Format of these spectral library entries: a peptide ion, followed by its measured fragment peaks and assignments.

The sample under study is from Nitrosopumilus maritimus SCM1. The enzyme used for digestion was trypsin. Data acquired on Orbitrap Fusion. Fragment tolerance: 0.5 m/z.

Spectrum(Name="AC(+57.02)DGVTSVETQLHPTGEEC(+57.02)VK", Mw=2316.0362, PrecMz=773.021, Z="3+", peak_list=[
    (147.10,8,"y1"),
    (204.14,18,"a2"),
    (215.09,17),
    (232.12,37,"b2"),
    (256.08,10),
    (270.14,12),
    (272.11,9),
    (276.11,12),
    (333.16,13),
    (343.16,8),
    (347.11,18,"b3"),
    (387.20,6,"b4-17"),
    (404.18,28,"b4"),
    (406.35,9,"y3"),
    (458.24,7),
    (475.25,22,"a5"),
    (476.29,8),
    (485.26,6,"b5-18"),
    (503.30,17,"b5"),
    (535.26,6,"y4"),
    (595.87,7),
    (699.90,8,"y12^2 or b13^2"),
    (700.37,8),
    (764.37,13,"y13^2"),
    (764.90,17),
    (767.58,7),
    (795.49,7),
    (813.97,17,"y14^2"),
    (814.45,11),
    (814.96,7),
    (822.43,7,"y7"),
    (857.47,30,"y15^2"),
    (857.96,38),
    (858.45,16),
    (896.52,17),
    (897.57,10),
    (899.00,9,"y16-18^2"),
    (899.50,9),
    (908.04,100,"y16^2"),
    (908.53,94),
    (908.98,73),
    (909.47,14),
    (919.52,100,"y8 or b9"),
    (920.54,32),
    (921.52,10),
    (957.49,8,"y17^2"),
    (958.01,11),
    (958.55,11),
    (986.01,19,"y18^2"),
    (986.54,23),
    (987.04,12),
    (1035.03,8),
    (1035.52,8),
    (1043.58,30,"y19^2"),
    (1044.08,55),
    (1044.56,37),
    (1045.02,10),
    (1056.52,27,"y9"),
    (1057.52,21,"y9 isotope"),
    (1167.60,6),
    (1168.52,7),
    (1169.64,15,"y10"),
    (1170.62,8,"y10 isotope"),
    (1398.80,7)
])
Estimated confidence: 0.99

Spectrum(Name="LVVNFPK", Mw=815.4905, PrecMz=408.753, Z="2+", peak_list=[
    (110.10,3),
    (120.08,9,"imm(F)"),
    (129.12,16,"y1-18"),
    (130.11,11),
    (131.18,3),
    (136.07,4),
    (147.10,22,"y1"),
    (148.15,5),
    (157.11,3),
    (159.07,3),
    (171.14,4),
    (175.13,3),
    (183.09,3),
    (185.23,100,"a2"),
    (186.18,13),
    (187.08,3),
    (197.10,4),
    (199.17,7),
    (200.22,4),
    (204.16,3),
    (213.17,18,"b2"),
    (214.13,20),
    (215.15,5),
    (226.19,12,"y2-18"),
    (227.14,4),
    (233.18,4),
    (234.15,11),
    (244.19,87,"y2"),
    (245.19,12),
    (262.16,6),
    (263.12,8),
    (294.25,3,"b3-18"),
    (295.19,7),
    (299.17,9),
    (299.64,6),
    (313.22,11),
    (318.19,5),
    (361.24,8),
    (362.16,2),
    (373.20,3,"y3-18"),
    (387.21,3),
    (390.64,4),
    (391.24,28,"y3"),
    (392.29,4,"y3 isotope"),
    (431.29,3),
    (432.26,5),
    (460.30,3),
    (488.00,3),
    (488.33,3),
    (505.30,17,"y4"),
    (506.34,4,"y4 isotope"),
    (516.37,4),
    (528.32,3),
    (529.38,3),
    (587.41,6),
    (588.37,4),
    (589.43,6),
    (590.48,2),
    (604.36,77,"y5"),
    (605.42,27,"y5 isotope"),
    (668.31,4),
    (702.45,2),
    (703.49,24,"y6"),
    (704.49,11,"y6 isotope")
])
Estimated confidence: 0.99

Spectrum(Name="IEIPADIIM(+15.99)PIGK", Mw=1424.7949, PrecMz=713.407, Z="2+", peak_list=[
    (120.09,9),
    (129.15,13,"y1-18"),
    (136.15,19),
    (169.04,10),
    (173.07,15),
    (187.04,10),
    (199.21,13),
    (204.15,8,"y2"),
    (215.11,21,"a2"),
    (216.12,8),
    (228.07,9),
    (243.14,100,"b2"),
    (244.14,15),
    (284.11,19),
    (310.20,8),
    (345.24,11),
    (356.19,11,"b3"),
    (397.29,13,"y4-17"),
    (414.32,15,"y4"),
    (497.32,10),
    (531.30,8),
    (532.24,8),
    (535.87,52,"y10^2"),
    (536.36,22),
    (561.32,9,"y5"),
    (573.15,8),
    (585.34,12),
    (592.38,12,"y11^2"),
    (621.27,9,"b6-18"),
    (631.34,13),
    (637.41,9),
    (657.28,9),
    (658.19,9),
    (678.41,12),
    (699.20,8),
    (707.44,13),
    (708.31,8),
    (744.47,15),
    (752.39,10,"b7"),
    (765.46,16),
    (766.43,9),
    (784.43,8),
    (797.35,9),
    (798.37,9),
    (807.42,8),
    (835.41,9),
    (839.36,15),
    (859.47,21),
    (863.33,25),
    (868.55,8),
    (902.57,14,"y8"),
    (903.45,8,"y8 isotope"),
    (920.21,8),
    (951.48,13),
    (973.57,10,"y9"),
    (988.42,8),
    (1006.63,26),
    (1007.55,18),
    (1053.50,15),
    (1070.65,64,"y10"),
    (1071.58,29,"y10 isotope"),
    (1072.64,20),
    (1169.59,14),
    (1183.63,8,"y11")
])
Estimated confidence: 0.99